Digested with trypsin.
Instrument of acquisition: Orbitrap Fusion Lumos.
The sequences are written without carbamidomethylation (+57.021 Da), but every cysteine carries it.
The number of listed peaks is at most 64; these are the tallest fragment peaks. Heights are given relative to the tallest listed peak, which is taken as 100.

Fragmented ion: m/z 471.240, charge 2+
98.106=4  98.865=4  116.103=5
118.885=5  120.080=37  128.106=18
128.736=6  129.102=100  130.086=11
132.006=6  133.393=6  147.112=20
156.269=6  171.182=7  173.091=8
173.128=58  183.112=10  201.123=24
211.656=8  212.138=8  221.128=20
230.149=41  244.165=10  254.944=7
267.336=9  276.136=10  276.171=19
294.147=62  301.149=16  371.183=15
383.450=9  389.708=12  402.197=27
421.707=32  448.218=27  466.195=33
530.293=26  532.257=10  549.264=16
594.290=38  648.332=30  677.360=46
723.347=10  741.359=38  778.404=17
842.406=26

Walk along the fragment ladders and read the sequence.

For precursor m/z 471.240 and charge 2+: neutral mass 940.465 Da.

Here is the y series, read from the C-terminus and starting from water plus a proton (19.018):
y1 147.112: +128.094 = K
y2 294.147: +147.035 = M(+15.99)
y4 466.195: +172.048 = tentatively D + G, order unknown
y5 594.290: +128.095 = K
y6 741.359: +147.069 = F
y7 842.406: +101.047 = T
Last y ion to whole peptide (MH+): 99.07 = V

b ions: N-terminus first, starting mass one proton (1.007):
b2 201.123: +200.116 = tentatively L/I + S, or T + V, order unknown
b 648.332: +447.209 = an unassigned stretch
How far from the last b ion to MH+ minus water? 275.13 = tentatively F + Q, or K + M(+15.99), order unknown

Combined: VTFK<gap 172.048>M[+15.9949]K. These steps give only the mass of each gap.

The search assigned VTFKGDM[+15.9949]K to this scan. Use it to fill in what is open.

172.048 Da is GD, whose residues add up to 172.048.
Its calculated mass is 940.469 Da, and the precursor gives 940.465.

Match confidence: high
Matched peaks: imm(F) (120.08); y1-18 (129.10); y1-17 (130.09); y1 (147.11); a2 (173.13); b2-18 (183.11); b2 (201.12); y2-64 (230.15); y2-18 (276.14); int. FK (276.17); y2 (294.15); int. KGD (301.15); y6(2+) (371.18); y7-64(2+) (389.71); y4-64 (402.20); y7(2+) (421.71); int. FKGD (448.22); y4 (466.20); y5-64 (530.29); y5 (594.29); b6 (648.33); y6-64 (677.36); y6-18 (723.35); y6 (741.36); y7-64 (778.40); y7 (842.41)